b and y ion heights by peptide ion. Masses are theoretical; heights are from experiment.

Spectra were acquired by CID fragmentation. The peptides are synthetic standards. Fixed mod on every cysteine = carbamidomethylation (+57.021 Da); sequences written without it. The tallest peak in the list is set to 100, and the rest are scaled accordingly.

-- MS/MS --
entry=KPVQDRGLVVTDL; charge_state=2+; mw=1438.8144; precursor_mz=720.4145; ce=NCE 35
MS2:
{226.15, 2.00} b2+; {247.13, 2.00} y2+; {325.22, 2.00} b3+; {348.18, 3.00} y3+
{391.22, 1.00} b7++; {436.76, 2.00} y8++; {447.24, 5.00} y4+; {497.30, 20.00} b9++
{546.31, 25.00} y5+; {568.31, 7.00} b5+; {597.35, 23.00} b11++; {607.84, 4.00} y11++
{654.87, 100.00} b12++; {656.37, 11.00} y12++; {659.40, 2.00} y6+; {781.43, 2.00} b7+
{872.52, 13.00} y8+; {894.52, 9.00} b8+; {987.55, 4.00} y9+; {993.58, 17.00} b9+
{1092.65, 10.00} b10+; {1115.61, 10.00} y10+; {1193.70, 1.00} b11+; {1214.67, 7.00} y11+
{1311.73, 12.00} y12+

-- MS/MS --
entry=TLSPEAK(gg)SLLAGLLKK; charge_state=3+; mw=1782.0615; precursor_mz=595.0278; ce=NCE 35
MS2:
{215.14, 4.00} b2+; {302.17, 2.00} b3+; {558.40, 2.00} y5+; {577.82, 1.00} b10++
{629.43, 2.00} y6+; {741.46, 22.00} y13++; {742.52, 17.00} y7+; {784.97, 100.00} y14++

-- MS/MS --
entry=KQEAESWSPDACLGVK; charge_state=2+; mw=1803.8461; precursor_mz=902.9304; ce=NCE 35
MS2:
{303.20, 4.54} y3+; {386.20, 4.54} b3+; {416.29, 2.27} y4+; {457.24, 6.82} b4+
{522.24, 4.54} b9++; {566.78, 2.27} y10++; {576.32, 11.36} y5+; {586.28, 13.64} b5+
{610.29, 4.54} y11++; {615.28, 2.27} b11++; {647.35, 40.92} y6+; {673.32, 20.46} b6+
{674.81, 2.27} y12++; {695.29, 4.54} b12++; {710.33, 4.54} y13++; {751.83, 34.08} b13++
{762.38, 11.36} y7+; {780.34, 6.82} b14++; {829.88, 18.18} b15++; {838.88, 38.65} y15++
{859.39, 100.00} b7+; {946.43, 100.00} b8+; {1132.55, 59.08} y10+; {1158.51, 31.81} b10+
{1219.58, 50.00} y11+; {1229.54, 9.09} b11+; {1348.62, 15.91} y12+; {1389.57, 6.82} b12+
{1419.66, 22.73} y13+; {1502.66, 11.36} b13+; {1548.70, 22.73} y14+; {1559.68, 4.54} b14+
{1658.75, 11.36} b15+; {1676.76, 2.27} y15+

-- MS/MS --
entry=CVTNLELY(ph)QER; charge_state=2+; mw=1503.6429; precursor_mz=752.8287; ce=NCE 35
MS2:
{260.11, 15.00} b2+; {304.16, 6.00} y2+; {361.15, 15.00} b3+; {394.67, 2.00} y5++
{432.22, 30.00} y3+; {459.19, 8.00} y6++; {475.20, 16.00} b4+; {515.73, 11.00} y7++
{588.28, 68.99} b5+; {623.28, 27.00} y9++; {672.81, 20.00} y10++; {675.25, 96.00} y4+
{717.32, 46.00} b6+; {788.33, 100.00} y5+; {830.41, 24.00} b7+; {917.38, 58.01} y6+
{1030.46, 45.00} y7+; {1073.44, 18.99} b8+; {1144.50, 43.99} y8+; {1201.50, 6.00} b9+
{1245.55, 75.00} y9+; {1330.54, 18.99} b10+; {1344.62, 1.00} y10+

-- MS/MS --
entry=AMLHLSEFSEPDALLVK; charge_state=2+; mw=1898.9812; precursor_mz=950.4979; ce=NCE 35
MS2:
{359.27, 5.00} y3+; {453.23, 18.01} b4+; {472.35, 5.00} y4+; {543.39, 21.00} y5+
{566.31, 42.99} b5+; {621.79, 1.00} b11++; {624.33, 2.00} y11++; {653.34, 15.00} b6+
{658.41, 3.00} y6+; {667.85, 2.00} y12++; {679.31, 3.00} b12++; {714.83, 7.00} b13++
{724.39, 2.00} y13++; {755.47, 58.98} y7+; {771.37, 15.00} b14++; {782.39, 24.00} b7+
{792.92, 62.99} y14++; {827.91, 6.00} b15++; {849.46, 24.00} y15++; {877.45, 11.00} b16++
{884.51, 21.00} y8+; {914.98, 8.00} y16++; {929.45, 58.98} b8+; {971.54, 40.99} y9+
{1016.49, 15.00} b9+; {1118.61, 48.00} y10+; {1145.53, 33.01} b10+; {1242.58, 3.00} b11+
{1247.65, 22.00} y11+; {1334.68, 100.00} y12+; {1357.61, 17.00} b12+; {1428.65, 8.00} b13+
{1447.77, 39.99} y13+; {1541.73, 13.00} b14+; {1584.83, 4.00} y14+; {1654.81, 9.00} b15+
{1753.88, 6.00} b16+